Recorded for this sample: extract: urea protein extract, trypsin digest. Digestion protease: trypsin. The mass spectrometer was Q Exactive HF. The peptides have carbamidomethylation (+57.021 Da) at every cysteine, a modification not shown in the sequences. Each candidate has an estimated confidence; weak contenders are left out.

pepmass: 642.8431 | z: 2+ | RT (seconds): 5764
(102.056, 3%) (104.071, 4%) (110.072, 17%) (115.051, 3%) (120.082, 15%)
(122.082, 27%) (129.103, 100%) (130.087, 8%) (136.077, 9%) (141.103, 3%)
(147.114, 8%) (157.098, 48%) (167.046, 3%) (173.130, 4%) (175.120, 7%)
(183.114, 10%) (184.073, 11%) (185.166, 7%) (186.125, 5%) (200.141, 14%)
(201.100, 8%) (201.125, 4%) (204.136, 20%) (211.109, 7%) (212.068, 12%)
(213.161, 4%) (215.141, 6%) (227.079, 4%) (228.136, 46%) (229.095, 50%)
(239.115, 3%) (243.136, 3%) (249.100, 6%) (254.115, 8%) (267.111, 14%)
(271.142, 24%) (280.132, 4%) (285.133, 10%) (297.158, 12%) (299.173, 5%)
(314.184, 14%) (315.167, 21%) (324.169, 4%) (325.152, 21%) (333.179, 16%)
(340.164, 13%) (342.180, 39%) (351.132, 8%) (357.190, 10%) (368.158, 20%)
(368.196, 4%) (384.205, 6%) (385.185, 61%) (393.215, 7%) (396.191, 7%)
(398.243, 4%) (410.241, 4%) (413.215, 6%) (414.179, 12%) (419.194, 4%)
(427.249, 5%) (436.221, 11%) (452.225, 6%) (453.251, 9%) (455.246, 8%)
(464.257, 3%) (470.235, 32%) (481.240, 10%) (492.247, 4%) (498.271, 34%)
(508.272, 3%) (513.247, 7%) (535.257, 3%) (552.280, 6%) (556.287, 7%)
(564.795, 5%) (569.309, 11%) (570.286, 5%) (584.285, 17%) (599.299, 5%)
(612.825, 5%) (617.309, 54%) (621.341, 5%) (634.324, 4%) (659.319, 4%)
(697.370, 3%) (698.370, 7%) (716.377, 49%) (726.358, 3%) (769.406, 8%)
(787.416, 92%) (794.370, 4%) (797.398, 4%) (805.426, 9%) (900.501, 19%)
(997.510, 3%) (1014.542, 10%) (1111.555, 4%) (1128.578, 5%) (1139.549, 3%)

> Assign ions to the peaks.
y1 147.114, y2 204.136, y3 333.179, y4 470.235, y5 617.309, y6 716.377, y7 787.416, y8 900.501, y9 1014.542, y10 1128.578, y10(2+) 564.795, b1 157.098, b2 271.142, b3 385.185, b4 498.271, b5 569.309, y1-17 130.087, y2-18 186.125, y3-18 315.167, y4-18 452.225, y5-18 599.299, y6-18 698.370, y7-18 769.406, y9-17 997.510, y10-17 1111.555, y10-17(2+) 556.287, b2-17 254.115, b3-17 368.158, b4-17 481.240, b5-17 552.280, a1 129.103, a3 357.190, parent-17(2+) 634.324, int. NL-28 200.141, int. NN-28 201.100, int. NL 228.136, int. NN 229.095, int. HE-28 239.115, int. HE-18 249.100, int. HE 267.111, int. NLA 299.173, int. NNL 342.180, int. VFH 384.205, int. NLAV 398.243, int. NNLA 413.215, int. FHE 414.179, int. AVFH 455.246, int. VFHE 513.247, immonium E 102.056, immonium H 110.072, immonium F 120.082

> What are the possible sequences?
(+43.01)-LNNLAVFHEGK
Reliability: 0.90